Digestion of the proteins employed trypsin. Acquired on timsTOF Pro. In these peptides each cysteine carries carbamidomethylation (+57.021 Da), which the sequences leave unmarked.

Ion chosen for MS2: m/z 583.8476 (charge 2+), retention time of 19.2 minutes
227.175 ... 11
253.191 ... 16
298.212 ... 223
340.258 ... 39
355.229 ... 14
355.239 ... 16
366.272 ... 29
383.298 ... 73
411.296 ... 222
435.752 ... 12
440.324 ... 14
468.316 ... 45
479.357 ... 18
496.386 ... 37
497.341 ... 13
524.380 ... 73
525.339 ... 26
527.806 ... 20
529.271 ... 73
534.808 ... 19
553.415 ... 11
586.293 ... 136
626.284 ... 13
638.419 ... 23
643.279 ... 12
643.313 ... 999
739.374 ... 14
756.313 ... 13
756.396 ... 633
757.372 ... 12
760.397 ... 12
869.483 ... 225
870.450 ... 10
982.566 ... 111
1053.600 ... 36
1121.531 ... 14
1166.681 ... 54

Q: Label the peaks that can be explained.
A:
- y5, 529.27
- y6 +G, 586.29
- y7 +G, 643.31
- y8 +L, 756.40
- y9 +L, 869.48
- y10 +L, 982.57
- y11 +A, 1053.60
- b3 +IAL, 298.21
- b4 +L, 411.30
- b5 +L, 524.38
- b7 +GG, 638.42
- y7-NH3, 626.28
- y8-NH3, 739.37
- a4, 383.30
- a5, 496.39
- p, 1166.68
- internal-LL, 227.18
- internal-LLL, 340.26

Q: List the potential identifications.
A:
1. IALLLGGPGAER - 99%

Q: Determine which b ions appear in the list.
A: b3, b4, b5 and b7.

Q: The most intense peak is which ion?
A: That peak, m/z 643.313, is y7: the last 7 residues (GGPGAER), charge 1+.

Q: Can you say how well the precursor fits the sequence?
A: Compared with the calculated m/z (583.8482), the error amounts to -1.1 ppm.